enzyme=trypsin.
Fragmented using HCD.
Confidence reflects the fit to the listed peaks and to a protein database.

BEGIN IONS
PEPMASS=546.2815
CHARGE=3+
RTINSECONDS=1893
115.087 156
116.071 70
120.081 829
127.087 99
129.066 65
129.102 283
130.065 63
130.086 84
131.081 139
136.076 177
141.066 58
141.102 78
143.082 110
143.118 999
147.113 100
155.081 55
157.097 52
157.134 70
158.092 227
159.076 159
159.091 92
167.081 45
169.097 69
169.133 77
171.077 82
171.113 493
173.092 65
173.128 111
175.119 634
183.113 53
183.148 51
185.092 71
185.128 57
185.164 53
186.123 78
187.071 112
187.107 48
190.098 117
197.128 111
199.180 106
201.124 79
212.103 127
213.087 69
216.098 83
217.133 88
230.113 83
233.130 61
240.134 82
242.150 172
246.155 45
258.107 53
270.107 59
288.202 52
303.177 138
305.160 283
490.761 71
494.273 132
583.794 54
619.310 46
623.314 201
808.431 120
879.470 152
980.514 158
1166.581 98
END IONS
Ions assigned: 175.119 (y1 +R); 246.155 (y2 +A); 494.273 (y4 +FT); 623.314 (y5 +E); 808.431 (y6 +K[Carbamidomethyl]); 879.470 (y7 +A); 980.514 (y8 +T); 490.761 (y8²⁺); 1166.581 (y10 +GE); 583.794 (y10²⁺); 619.310 (y11²⁺ +A); 171.113 (b2 +GL); 242.150 (b3 +A); 158.092 (y1-NH3); 143.118 (a2); 115.087 (internal-AA-CO); 129.066 (internal-AG); 131.081 (internal-AS-CO); 141.066 (internal-AS-H2O); 143.082 (internal-AA); 155.081 (internal-TA-H2O); 157.134 (internal-LA-CO); 159.076 (internal-AS); 173.092 (internal-TA); 185.128 (internal-LA); 187.071 (internal-GE); 212.103 (internal-AAS-H2O); 216.098 (internal-SAG); 230.113 (internal-AAS); 258.107 (internal-AGE); 120.081 (immonium F)
Best hit: GLAASAGETAK[Carbamidomethyl]EFTAR - highly likely, 90%
Chemical formula: C69H113N21O25
Calculated monoisotopic mass: 1635.8216 Da
Precursor error: +0.6 ppm
Share of listed intensity explained: 65%
Bond coverage: 11 of 15
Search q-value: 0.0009